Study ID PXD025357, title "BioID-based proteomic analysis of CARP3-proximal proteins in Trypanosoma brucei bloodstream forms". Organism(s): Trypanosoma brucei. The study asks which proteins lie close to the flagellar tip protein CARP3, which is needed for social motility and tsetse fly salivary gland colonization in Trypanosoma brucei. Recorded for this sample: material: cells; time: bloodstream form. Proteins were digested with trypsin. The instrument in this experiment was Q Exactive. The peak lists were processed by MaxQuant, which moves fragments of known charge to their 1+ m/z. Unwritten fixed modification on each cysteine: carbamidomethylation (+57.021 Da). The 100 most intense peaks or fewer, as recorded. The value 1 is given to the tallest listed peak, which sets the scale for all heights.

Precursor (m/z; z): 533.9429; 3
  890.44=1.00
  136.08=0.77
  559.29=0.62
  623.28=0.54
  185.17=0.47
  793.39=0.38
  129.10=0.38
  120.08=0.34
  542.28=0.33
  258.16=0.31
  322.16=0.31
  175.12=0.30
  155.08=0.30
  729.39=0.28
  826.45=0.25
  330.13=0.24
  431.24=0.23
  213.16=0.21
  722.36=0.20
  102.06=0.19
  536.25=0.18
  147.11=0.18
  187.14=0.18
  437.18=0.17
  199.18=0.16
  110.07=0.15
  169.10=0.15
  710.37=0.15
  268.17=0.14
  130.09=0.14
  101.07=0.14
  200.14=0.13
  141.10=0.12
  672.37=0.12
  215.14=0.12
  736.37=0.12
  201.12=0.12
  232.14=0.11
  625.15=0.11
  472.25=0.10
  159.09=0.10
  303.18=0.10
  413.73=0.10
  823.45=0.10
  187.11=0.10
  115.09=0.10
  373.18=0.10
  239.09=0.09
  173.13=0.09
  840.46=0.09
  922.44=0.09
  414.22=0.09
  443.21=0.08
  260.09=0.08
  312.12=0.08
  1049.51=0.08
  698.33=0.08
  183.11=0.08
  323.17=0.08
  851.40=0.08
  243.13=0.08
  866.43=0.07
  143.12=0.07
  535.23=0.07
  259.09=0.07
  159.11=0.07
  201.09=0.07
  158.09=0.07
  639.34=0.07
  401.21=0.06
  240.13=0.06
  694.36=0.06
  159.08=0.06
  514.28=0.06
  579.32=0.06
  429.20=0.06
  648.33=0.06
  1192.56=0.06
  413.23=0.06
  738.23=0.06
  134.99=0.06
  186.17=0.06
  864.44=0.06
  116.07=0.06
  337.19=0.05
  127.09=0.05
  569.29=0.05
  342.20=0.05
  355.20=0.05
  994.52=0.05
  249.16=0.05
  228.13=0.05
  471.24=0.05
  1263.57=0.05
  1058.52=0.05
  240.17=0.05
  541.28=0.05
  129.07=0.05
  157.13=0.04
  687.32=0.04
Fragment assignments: 102.06 = imm E; 158.09 = y1-NH3+; 175.12 = y1+; 185.17 = a2+; 186.17 = a2+ 13C; 213.16 = b2+; 240.13 = APA internal; 258.16 = y2-CH4SO+; 268.17 = PGL internal; 322.16 = y2+; 323.17 = PAPG internal; 330.13 = EEA internal; 337.19 = APAP internal; 342.20 = b3+; 355.20 = PGLS internal; 373.18 = y3-CH4SO+; 437.18 = y3+; 443.21 = IEEA internal; 471.24 = b4+; 472.25 = y4-CH4SO+; 514.28 = a5+; 536.25 = y4+; 542.28 = b5+; 559.29 = y5-CH4SO+; 623.28 = y5+; 639.34 = b6+; 672.37 = y6-CH4SO+; 710.37 = b7+; 729.39 = y7-CH4SO+; 736.37 = y6+; 793.39 = y7+; 864.44 = b9+; 890.44 = y8+; 994.52 = y10-CH4SO+; 1058.52 = y10+
Rank 1: VIEEAPAPGLSVDM[Oxidation]R (probable)
Modifications: oxidation on M14
Precursor mass error: +5.9 ppm
Intensity explained: 49%
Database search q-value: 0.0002